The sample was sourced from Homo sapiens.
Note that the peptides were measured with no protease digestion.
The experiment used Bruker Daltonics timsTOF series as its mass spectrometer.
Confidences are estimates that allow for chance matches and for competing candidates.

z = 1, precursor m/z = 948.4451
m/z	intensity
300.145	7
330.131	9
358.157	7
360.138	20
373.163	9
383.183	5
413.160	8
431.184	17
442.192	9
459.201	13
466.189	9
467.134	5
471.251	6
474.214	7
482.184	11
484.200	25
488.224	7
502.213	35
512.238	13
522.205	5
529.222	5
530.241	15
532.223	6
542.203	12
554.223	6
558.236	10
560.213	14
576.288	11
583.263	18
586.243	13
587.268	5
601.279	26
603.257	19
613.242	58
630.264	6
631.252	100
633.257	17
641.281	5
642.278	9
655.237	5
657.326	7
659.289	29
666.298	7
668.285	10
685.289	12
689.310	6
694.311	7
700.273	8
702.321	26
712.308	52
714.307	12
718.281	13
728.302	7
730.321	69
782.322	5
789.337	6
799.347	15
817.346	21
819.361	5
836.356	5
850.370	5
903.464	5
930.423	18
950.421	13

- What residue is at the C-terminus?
  L/I = leucine or isoleucine.

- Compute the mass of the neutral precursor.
  First m/z − 1.00728, then × 1: 947.438 Da.

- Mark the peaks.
  576.288 = y5, 373.163 = b4, 502.213 = b5 +E, 631.252 = b6 +E, 730.321 = b7 +V, 817.346 = b8 +S, 484.200 = b5-H2O, 613.242 = b6-H2O, 712.308 = b7-H2O, 799.347 = b8-H2O, 474.214 = a5, 603.257 = a6, 702.321 = a7, 930.423 = p-H2O, 358.157 = internal-EEV, 360.138 = internal-TEE, 459.201 = internal-TEEV

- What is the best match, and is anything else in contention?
  AEATEEVSL, probability 99%